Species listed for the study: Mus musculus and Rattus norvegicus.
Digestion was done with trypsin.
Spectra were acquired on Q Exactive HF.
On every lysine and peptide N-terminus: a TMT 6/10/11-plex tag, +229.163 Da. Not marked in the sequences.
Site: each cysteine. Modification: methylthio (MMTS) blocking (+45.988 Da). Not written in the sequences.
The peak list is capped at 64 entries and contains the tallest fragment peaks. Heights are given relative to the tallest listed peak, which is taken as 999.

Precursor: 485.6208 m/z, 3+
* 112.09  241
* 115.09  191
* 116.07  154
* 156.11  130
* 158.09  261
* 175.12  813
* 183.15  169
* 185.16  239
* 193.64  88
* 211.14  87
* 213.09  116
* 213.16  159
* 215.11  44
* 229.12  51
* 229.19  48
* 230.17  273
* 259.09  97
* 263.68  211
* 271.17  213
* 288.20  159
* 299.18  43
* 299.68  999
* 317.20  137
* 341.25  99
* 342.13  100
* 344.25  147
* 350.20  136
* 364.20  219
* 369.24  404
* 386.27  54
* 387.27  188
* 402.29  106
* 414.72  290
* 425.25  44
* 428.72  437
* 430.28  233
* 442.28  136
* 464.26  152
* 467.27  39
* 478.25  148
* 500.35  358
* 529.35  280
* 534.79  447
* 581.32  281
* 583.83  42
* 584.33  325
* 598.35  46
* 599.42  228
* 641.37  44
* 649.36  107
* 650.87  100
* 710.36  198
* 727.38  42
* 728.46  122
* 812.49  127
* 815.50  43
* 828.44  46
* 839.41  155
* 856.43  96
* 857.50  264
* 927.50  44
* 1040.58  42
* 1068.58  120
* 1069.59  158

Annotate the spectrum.
112.09 -> Imm-R-NH3; 158.09 -> y(1)-NH3; 175.12 -> y(1); 185.16 -> internal-VL-CO; 193.64 -> b(1)++; 213.09 -> internal-PD; 213.16 -> internal-VL; 229.12 -> internal-EV; 230.17 -> cleaved tag; 259.09 -> internal-EE; 271.17 -> y(2)-NH3; 288.20 -> y(2); 299.68 -> b(3)++; 342.13 -> internal-PDE; 364.20 -> b(4)++; 386.27 -> b(1); 387.27 -> y(3); 428.72 -> b(5)++; 478.25 -> b(6)++; 500.35 -> y(4); 534.79 -> b(7)++; 581.32 -> b(3)-NH3; 584.33 -> b(8)++; 598.35 -> b(3); 599.42 -> y(5); 710.36 -> b(4)-NH3; 727.38 -> b(4); 728.46 -> y(6); 828.44 -> a(5); 839.41 -> b(5)-NH3; 856.43 -> b(5); 857.50 -> y(7); 1040.58 -> a(7); 1068.58 -> b(7); 1069.59 -> y(9)

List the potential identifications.
RPDEEVLVLR, 0.99

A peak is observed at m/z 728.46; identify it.
That peak, m/z 728.46, is y(6): the last 6 residues (EVLVLR), charge 1+.

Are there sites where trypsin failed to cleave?
No, none.

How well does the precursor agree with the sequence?
We calculate m/z 485.6225, so the error is -3.4 ppm.